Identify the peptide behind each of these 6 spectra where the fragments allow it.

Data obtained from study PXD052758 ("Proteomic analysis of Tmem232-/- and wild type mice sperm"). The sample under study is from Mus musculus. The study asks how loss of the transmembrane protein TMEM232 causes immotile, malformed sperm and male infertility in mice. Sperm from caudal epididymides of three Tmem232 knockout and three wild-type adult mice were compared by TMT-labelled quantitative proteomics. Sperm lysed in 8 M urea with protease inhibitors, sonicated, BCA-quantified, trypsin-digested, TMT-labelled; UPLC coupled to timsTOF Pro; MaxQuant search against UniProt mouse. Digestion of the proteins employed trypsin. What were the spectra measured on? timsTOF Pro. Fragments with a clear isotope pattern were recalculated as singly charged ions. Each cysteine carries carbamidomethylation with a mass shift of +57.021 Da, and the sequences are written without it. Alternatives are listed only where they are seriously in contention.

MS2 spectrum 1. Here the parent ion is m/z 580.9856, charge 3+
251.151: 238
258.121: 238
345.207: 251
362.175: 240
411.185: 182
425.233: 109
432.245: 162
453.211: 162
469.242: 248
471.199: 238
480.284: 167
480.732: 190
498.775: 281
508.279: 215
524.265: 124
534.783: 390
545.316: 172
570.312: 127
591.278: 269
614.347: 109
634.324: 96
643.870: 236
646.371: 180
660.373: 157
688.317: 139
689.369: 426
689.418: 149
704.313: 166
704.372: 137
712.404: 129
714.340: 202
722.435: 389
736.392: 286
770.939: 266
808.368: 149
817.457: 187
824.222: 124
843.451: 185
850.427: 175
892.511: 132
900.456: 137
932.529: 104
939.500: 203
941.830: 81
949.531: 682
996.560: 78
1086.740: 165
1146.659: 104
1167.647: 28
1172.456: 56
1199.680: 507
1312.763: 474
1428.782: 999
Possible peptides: {"EALDLLHGSLFLSTPK": "moderate"}
Annotation: 345.207 -> y3; 432.245 -> y4; 892.511 -> y8; 949.531 -> y9; 1199.680 -> y11; 1312.763 -> y12; 770.939 -> y14++; 425.233 -> b8++; 411.185 -> b4-H2O; 524.265 -> b5-H2O

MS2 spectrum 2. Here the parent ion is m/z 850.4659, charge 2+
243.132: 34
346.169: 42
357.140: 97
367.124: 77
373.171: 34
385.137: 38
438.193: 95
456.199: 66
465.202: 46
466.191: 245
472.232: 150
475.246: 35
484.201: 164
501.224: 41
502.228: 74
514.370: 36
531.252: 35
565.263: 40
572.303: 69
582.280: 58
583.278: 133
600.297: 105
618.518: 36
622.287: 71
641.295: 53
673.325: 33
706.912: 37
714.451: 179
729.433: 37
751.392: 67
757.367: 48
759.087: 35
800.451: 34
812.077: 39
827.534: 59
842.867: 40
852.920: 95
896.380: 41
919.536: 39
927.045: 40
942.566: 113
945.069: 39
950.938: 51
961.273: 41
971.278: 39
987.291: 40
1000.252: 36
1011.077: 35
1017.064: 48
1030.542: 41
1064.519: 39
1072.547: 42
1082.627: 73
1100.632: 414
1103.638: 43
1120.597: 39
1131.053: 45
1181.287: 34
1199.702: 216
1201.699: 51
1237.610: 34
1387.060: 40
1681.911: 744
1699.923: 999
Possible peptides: {"QN(deam)GTVVGTDIAELLLR": "strong"}
Annotation: 514.370 -> y4; 714.451 -> y6; 827.534 -> y7; 942.566 -> y8; 1100.632 -> y10; 1199.702 -> y11; 501.224 -> b5; 600.297 -> b6; 1082.627 -> y10-H2O; 385.137 -> b4-NH3; 484.201 -> b5-NH3; 582.280 -> b6-H2O; 583.278 -> b6-NH3; 572.303 -> a6; 1699.923 -> precursor; 373.171 -> N(deam)GTV internal

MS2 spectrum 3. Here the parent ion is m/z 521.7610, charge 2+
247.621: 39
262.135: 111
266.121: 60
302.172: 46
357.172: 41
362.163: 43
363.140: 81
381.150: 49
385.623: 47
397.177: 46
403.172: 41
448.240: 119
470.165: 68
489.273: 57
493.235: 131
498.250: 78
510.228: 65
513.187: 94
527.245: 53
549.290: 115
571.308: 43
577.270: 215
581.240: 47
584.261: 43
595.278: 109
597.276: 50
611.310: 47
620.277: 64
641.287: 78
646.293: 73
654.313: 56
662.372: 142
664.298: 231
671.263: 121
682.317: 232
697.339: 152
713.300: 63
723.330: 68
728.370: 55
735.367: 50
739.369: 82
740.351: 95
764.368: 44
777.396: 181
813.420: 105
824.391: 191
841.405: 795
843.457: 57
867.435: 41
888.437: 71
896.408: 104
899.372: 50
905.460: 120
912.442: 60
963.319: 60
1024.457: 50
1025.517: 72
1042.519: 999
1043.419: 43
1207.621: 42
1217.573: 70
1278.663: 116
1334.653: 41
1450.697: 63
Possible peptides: {"HQDLTSVDK": "very strong"}
Annotation: 262.135 -> y2; 448.240 -> y4; 549.290 -> y5; 662.372 -> y6; 777.396 -> y7; 905.460 -> y8; 266.121 -> b2; 381.150 -> b3; 247.621 -> b4++; 595.278 -> b5; 682.317 -> b6; 896.408 -> b8; 888.437 -> y8-NH3; 363.140 -> b3-H2O; 577.270 -> b5-H2O; 664.298 -> b6-H2O; 764.368 -> b7-NH3; 1042.519 -> precursor; 302.172 -> LTS internal

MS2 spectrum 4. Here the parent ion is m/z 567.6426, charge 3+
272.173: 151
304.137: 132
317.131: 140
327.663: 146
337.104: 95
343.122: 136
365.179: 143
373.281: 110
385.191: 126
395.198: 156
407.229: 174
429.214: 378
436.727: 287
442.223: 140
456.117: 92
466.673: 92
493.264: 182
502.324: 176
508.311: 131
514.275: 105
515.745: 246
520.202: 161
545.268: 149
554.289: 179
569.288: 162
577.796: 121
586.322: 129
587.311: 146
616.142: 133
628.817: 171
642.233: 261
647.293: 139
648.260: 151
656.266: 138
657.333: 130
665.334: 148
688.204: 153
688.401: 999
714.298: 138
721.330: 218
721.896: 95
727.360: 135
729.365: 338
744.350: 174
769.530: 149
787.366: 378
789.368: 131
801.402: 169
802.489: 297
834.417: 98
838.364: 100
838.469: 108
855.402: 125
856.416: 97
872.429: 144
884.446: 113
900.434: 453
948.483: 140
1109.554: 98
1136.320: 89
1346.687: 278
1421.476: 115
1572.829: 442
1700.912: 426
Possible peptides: {"KNN(deam)GKEDLIWEILK": "weak", "KN(deam)NGKEDLIWEILK": "very weak"}
The doubt is over which residue is modified.
Annotation under the best match: 373.281 -> y3; 502.324 -> y4; 688.401 -> y5; 1572.829 -> y13; 787.366 -> b7; 900.434 -> b8; 327.663 -> b6-H2O++; 1700.912 -> precursor; 429.214 -> IWE internal

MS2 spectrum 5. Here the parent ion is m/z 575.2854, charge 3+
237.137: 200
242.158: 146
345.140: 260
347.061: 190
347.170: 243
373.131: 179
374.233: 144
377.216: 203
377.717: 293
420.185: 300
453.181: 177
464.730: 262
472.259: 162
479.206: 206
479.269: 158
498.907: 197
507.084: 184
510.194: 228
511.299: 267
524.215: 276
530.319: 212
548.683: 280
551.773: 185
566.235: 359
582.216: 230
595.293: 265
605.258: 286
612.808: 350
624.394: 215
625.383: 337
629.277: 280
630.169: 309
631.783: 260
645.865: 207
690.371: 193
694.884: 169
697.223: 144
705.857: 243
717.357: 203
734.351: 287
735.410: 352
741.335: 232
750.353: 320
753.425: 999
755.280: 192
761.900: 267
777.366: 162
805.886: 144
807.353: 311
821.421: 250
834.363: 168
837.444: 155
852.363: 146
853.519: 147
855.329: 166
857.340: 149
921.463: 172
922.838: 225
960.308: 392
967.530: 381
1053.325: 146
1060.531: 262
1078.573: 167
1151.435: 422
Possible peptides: {"IGSCT(-h2o)QQDVELHVQK": "weak", "IGS(-h2o)CTQQDVELHVQK": "very weak", "IGSCTQQD(-h2o)VELHVQK": "very weak"}
The doubt is over which residue is modified.
Annotation under the best match: 374.233 -> y3; 511.299 -> y4; 624.394 -> y5; 753.425 -> y6; 377.216 -> y6++; 967.530 -> y8; 777.366 -> y13++; 805.886 -> y14++; 629.277 -> b6; 735.410 -> y6-H2O; 1078.573 -> y9-NH3; 855.329 -> b8-NH3

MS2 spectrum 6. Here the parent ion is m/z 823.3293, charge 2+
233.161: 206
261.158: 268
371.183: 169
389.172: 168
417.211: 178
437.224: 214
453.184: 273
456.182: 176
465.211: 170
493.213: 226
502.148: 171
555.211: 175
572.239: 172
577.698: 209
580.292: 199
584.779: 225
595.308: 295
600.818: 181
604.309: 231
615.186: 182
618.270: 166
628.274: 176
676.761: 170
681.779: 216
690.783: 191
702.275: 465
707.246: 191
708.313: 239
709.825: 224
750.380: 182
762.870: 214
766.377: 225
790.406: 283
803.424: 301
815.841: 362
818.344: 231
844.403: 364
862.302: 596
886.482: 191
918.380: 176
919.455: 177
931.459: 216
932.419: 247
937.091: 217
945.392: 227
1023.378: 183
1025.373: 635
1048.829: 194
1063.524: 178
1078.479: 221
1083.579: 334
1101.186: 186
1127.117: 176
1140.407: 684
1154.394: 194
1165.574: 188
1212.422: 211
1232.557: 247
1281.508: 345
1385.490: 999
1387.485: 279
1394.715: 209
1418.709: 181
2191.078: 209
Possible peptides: {"LFSSADYCSLDCSV, carrying a sodium ion in place of a proton (+21.982 Da) at an undetermined site": "strong"}
Annotation: 502.148 -> y4; 702.275 -> y6; 862.302 -> y7; 1025.373 -> y8; 1140.407 -> y9; 1385.490 -> y12; 261.158 -> b2; 1281.508 -> b11; 417.211 -> b4-H2O; 233.161 -> a2